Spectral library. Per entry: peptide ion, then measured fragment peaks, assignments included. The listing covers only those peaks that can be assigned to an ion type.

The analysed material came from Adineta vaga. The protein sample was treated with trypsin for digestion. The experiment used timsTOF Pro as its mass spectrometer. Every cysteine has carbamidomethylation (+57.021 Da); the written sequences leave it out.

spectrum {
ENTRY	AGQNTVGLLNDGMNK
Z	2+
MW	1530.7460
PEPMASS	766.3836
(257.124, 30) <b3>,
(371.170, 52) <b4>,
(449.220, 124) <y4>,
(454.206, 107) <b5-H2O>,
(455.191, 35) <b5-NH3>,
(472.216, 141) <b5>,
(543.293, 30) <a6>,
(553.272, 130) <b6-H2O>,
(554.261, 80) <b6-NH3>,
(564.245, 101) <y5>,
(571.285, 80) <b6>,
(610.291, 63) <b7-H2O>,
(678.288, 318) <y6>,
(693.348, 43) <y13-H2O++>,
(723.381, 36) <b8-H2O>,
(724.362, 79) <b8-NH3>,
(741.389, 67) <b8>,
(774.348, 44) <y7-NH3>,
(791.372, 345) <y7>,
(904.456, 141) <y8>,
(961.477, 1000) <y9>,
(1060.547, 355) <y10>,
(1143.580, 38) <y11-H2O>,
(1161.595, 180) <y11>,
(1257.618, 47) <y12-H2O>,
(1275.634, 100) <y12>,
(1385.689, 93) <y13-H2O>,
(1403.700, 38) <y13>,
(1531.757, 625) <parent>
}
Probability: 0.99

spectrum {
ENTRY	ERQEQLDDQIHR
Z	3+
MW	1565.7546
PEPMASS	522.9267
(269.126, 55) <b2-NH3>,
(286.148, 45) <b2>,
(312.179, 247) <y2>,
(334.683, 53) <y5++>,
(379.210, 43) <internal QIH>,
(383.677, 38) <y6-NH3++>,
(384.193, 41) <b6-NH3++>,
(425.260, 240) <y3>,
(503.756, 36) <y8-H2O++>,
(515.257, 129) <a4>,
(516.922, 42) <parent-H2O+++>,
(517.250, 60) <parent-NH3+++>,
(525.239, 80) <b4-H2O>,
(536.295, 248) <y4-NH3>,
(542.270, 62) <internal RQEQ>,
(543.254, 521) <b4>,
(553.321, 226) <y4>,
(643.316, 65) <a5>,
(651.323, 102) <y5-NH3>,
(653.297, 93) <b5-H2O>,
(668.349, 438) <y5>,
(671.312, 927) <b5>,
(766.348, 254) <y6-NH3>,
(783.378, 1000) <y6>,
(784.393, 80) <b6>,
(879.440, 34) <y7-NH3>,
(882.391, 58) <b7-NH3>,
(896.457, 308) <y7>,
(899.426, 191) <b7>,
(996.449, 39) <b8-H2O>,
(1014.445, 209) <b8>,
(1142.514, 101) <b9>,
(1566.766, 733) <parent>
}
Probability: 0.99

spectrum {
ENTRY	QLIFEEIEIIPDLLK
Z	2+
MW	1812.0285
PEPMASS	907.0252
(214.153, 39) <a2>,
(242.149, 90) <b2>,
(277.119, 27) <internal FE>,
(326.172, 42) <internal IPD>,
(337.223, 49) <b3-H2O>,
(338.207, 61) <b3-NH3>,
(355.234, 237) <b3>,
(372.178, 22) <internal EEI>,
(373.281, 40) <y3>,
(390.203, 46) <internal IFE>,
(406.162, 105) <internal FEE>,
(439.256, 46) <internal IIPD>,
(474.308, 23) <a4>,
(484.289, 26) <b4-H2O>,
(485.277, 96) <b4-NH3>,
(488.312, 29) <y4>,
(501.221, 25) <internal EEIE>,
(502.304, 65) <b4>,
(519.247, 72) <internal IFEE>,
(567.348, 23) <y5-H2O>,
(585.361, 1000) <y5>,
(698.446, 400) <y6>,
(742.379, 47) <b6-H2O>,
(743.359, 147) <b6-NH3>,
(811.529, 266) <y7>,
(940.572, 347) <y8>,
(1002.514, 105) <b8>,
(1053.657, 253) <y9>,
(1115.600, 95) <b9>,
(1164.687, 21) <y10-H2O>,
(1182.698, 211) <y10>,
(1210.670, 45) <b10-H2O>,
(1228.680, 63) <b10>,
(1311.743, 146) <y11>,
(1440.811, 23) <y12-H2O>,
(1458.809, 192) <y12>,
(1571.887, 94) <y13>,
(1813.042, 306) <parent>
}
Probability: 0.99

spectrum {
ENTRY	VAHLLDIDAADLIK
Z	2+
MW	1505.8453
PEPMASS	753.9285
(308.173, 20) <b3>,
(421.258, 40) <b4>,
(534.341, 31) <b5>,
(668.880, 53) <y12++>,
(669.381, 65) <y12++ M+1>,
(704.406, 10) <y13++>,
(745.413, 22) <y7>,
(762.450, 17) <b7>,
(877.487, 15) <b8>,
(973.519, 41) <y9>,
(1086.608, 56) <y10>,
(1134.572, 18) <b11>,
(1199.693, 39) <y11>,
(1407.782, 27) <y13>,
(1506.856, 1000) <parent>
}
Probability: 0.99

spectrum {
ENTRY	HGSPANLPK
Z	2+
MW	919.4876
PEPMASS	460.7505
(244.166, 243) <y2>,
(282.122, 131) <b3>,
(383.219, 86) <y8-H2O++>,
(450.213, 217) <b5>,
(536.262, 122) <a6>,
(546.242, 181) <b6-H2O>,
(564.252, 995) <b6>,
(639.378, 233) <y6>,
(649.341, 731) <a7>,
(659.322, 165) <b7-H2O>,
(660.303, 98) <b7-NH3>,
(677.338, 1000) <b7>,
(783.433, 385) <y8>
}
Probability: 0.95